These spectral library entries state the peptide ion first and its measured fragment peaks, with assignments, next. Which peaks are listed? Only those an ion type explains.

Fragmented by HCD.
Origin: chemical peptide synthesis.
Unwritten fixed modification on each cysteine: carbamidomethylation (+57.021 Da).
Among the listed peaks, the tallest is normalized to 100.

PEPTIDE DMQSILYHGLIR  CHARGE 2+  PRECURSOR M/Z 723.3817
-----
101.071/16% imm(Q)
110.070/4% imm(H)
136.075/5% imm(Y)
173.127/3% SI-28 internal
175.119/14% y1
183.112/4% SI-18 internal
198.087/10% QS-18 internal
201.123/10% SI internal
216.098/12% QS internal
219.079/34% a2
229.061/2% b2-18
247.074/17% b2
260.104/5% MQ internal
288.203/7% y2
311.170/4% QSI-18 internal
329.181/3% QSI internal
347.136/3% a3
357.122/3% b3-18
375.133/19% b3
379.717/5% y6(2+)
401.285/4% y3
414.211/2% LYH internal
436.262/6% y7(2+)
444.154/36% b4-18
458.309/28% y4
462.164/24% b4
471.232/2% LYHG internal
492.803/5% y8(2+)
536.323/8% y9(2+)
547.250/3% a5
557.238/15% b5-18
575.248/5% b5
578.340/2% y5-17
591.343/16% y10-18(2+)
591.838/20% y10-17(2+)
595.367/42% y5
600.348/7% y10(2+)
665.864/6% y11(2+)
670.314/2% b6-18
688.333/5% b6
714.372/5% precursor-18(2+)
714.875/7% precursor-17(2+)
741.408/3% y6-17
758.429/71% y6
854.483/3% y7-17
871.513/100% y7
984.601/32% y8
1045.478/3% b9
1053.609/3% y9-18
1071.630/67% y9
1182.655/8% y10-17
1199.686/18% y10
-----
Est. probability: 0.99

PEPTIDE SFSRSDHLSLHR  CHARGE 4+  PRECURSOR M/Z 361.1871
-----
110.071/4% imm(H)
120.081/9% imm(F)
156.592/2% y2(2+)
175.119/7% y1
207.113/43% a2
235.106/4% b2
244.140/1% SR internal
254.816/2% y6(3+)
256.650/1% y4(2+)
304.679/8% y5-17(2+)
312.177/6% y2
313.192/9% y5(2+)
339.428/5% y11(4+)
339.681/4% y11(4+) M+1
356.685/21% precursor-18(4+)
356.936/14% precursor-18(4+) M+1
374.205/1% y9(3+)
374.537/2% y9(3+) M+1
381.723/4% y6(2+)
391.206/1% FSR internal
400.173/2% b7-18(2+)
403.214/100% y10(3+)
409.177/2% b7(2+)
425.260/5% y3
452.237/52% y11(3+)
465.723/3% b8(2+)
500.238/2% b9-18(2+)
509.241/2% b9(2+)
512.293/24% y4
608.348/2% y5-17
625.381/6% y5
680.299/2% b6
-----
Est. probability: 0.99

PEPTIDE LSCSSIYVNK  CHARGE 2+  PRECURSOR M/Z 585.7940
-----
129.102/32% y1-18
130.086/7% y1-17
133.043/21% imm(C(cam))
136.076/100% imm(Y)
147.113/31% y1
173.128/31% a2
201.123/46% b2
244.129/9% y2-17
248.070/14% SC internal
261.155/44% y2
343.143/28% b3-18
360.224/19% y3
476.734/10% y8-18(2+)
485.737/74% y8(2+)
517.210/6% b5-18
523.289/32% y4
529.249/21% y9(2+)
576.790/43% precursor-18(2+)
577.287/53% precursor-17(2+)
630.288/5% b6-18
636.373/17% y5
723.399/37% y6
810.434/65% y7
910.437/9% b8
911.436/10% b8 M+1
970.466/76% y8
1039.482/8% y9-18
1057.497/58% y9
-----
Est. probability: 0.99